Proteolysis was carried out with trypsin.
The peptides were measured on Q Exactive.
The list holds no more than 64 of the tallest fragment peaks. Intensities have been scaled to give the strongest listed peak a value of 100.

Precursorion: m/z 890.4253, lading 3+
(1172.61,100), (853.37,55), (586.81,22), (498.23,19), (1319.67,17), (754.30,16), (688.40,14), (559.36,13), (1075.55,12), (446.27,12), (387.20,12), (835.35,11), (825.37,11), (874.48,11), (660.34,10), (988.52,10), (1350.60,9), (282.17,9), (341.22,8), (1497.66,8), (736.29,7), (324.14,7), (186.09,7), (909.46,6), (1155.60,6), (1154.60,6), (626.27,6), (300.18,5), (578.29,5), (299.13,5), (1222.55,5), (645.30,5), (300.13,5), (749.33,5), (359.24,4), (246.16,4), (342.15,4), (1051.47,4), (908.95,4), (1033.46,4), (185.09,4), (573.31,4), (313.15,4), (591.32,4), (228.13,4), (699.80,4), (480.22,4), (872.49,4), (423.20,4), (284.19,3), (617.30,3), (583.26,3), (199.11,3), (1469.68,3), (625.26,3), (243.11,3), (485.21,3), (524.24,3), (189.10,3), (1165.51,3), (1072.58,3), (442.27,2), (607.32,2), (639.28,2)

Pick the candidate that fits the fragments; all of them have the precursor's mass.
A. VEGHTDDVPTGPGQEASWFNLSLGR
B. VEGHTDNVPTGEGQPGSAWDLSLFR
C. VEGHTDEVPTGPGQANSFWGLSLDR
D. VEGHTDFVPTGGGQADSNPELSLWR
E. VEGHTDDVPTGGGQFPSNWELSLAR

Answer: E

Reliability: 0.99
Fragment annotation: y2 = 246.16, y3 = 359.24, y4 = 446.27, y5 = 559.36, y6 = 688.40, y7 = 874.48, y8 = 988.52, y9 = 1075.55, y10 = 1172.61, y10 2+ = 586.81, y11 = 1319.67, y11 2+ = 660.34, y17 2+ = 908.95, b4 = 423.20, b5 = 524.24, b6 = 639.28, b7 = 754.30, b8 = 853.37, b10 = 1051.47, b12 = 1165.51, b12 2+ = 583.26, b13 = 1222.55, b14 = 1350.60, b15 = 1497.66, b15 2+ = 749.33, y10-H2O = 1154.60, y10-NH3 2+ = 578.29, b7-H2O = 736.29, b8-H2O = 835.35, b10-H2O = 1033.46, a8 = 825.37, internal PS = 185.09, internal GQ = 186.09, internal PT = 199.11, internal GGQ = 243.11, internal PSN = 299.13, internal GGGQ = 300.13, internal PTGG = 313.15, internal PSNW = 485.21, internal PTGGGQ = 498.23, y17 2+ iso1 = 909.46, y10-H2O iso1 = 1155.60